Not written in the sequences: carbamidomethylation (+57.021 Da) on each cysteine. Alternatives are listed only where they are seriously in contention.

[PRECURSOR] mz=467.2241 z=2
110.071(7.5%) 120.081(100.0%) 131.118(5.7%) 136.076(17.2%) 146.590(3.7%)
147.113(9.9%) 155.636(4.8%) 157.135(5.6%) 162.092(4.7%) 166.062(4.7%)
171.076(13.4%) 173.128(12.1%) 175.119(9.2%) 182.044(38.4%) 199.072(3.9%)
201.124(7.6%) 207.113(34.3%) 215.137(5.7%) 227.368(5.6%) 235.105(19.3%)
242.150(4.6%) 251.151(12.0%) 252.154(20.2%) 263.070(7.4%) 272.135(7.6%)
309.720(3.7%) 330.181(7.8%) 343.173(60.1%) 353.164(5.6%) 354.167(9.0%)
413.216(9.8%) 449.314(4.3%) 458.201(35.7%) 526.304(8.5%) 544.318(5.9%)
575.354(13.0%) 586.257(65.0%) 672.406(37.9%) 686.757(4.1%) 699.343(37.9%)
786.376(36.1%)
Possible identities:
1. FSIQDAD(-h2o)R | 0.90
Modified residues: dehydration on D7
Molecular formula: C40H60N12O14
Monoisotopic mass: 932.4352 Da
Mass error: -1.7 ppm
Bonds covered: 7 of 7
Source protein: Phospholipid scramblase 3 (PLSCR3, Q9NRY6)
Species: Homo sapiens
Measured neutral mass: 932.434 Da
Fragment assignments: 120.08 (imm(F)), 173.13 (int(SI-CO)), 175.12 (y1), 201.12 (int(SI)), 207.11 (a2), 235.11 (b2), 242.15 (int(IQ)), 272.14 (y2), 330.18 (b3-H2O), 343.17 (y3), 458.20 (y4), 586.26 (y5), 699.34 (y6), 786.38 (y7)

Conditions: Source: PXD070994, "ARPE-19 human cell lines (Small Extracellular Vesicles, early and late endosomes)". The analysed material came from Homo sapiens. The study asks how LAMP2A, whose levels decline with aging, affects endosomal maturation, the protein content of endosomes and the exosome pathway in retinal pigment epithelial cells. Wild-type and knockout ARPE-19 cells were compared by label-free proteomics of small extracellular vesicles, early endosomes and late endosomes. Enzyme used for proteolysis: trypsin. Instrument of acquisition: Q Exactive HF.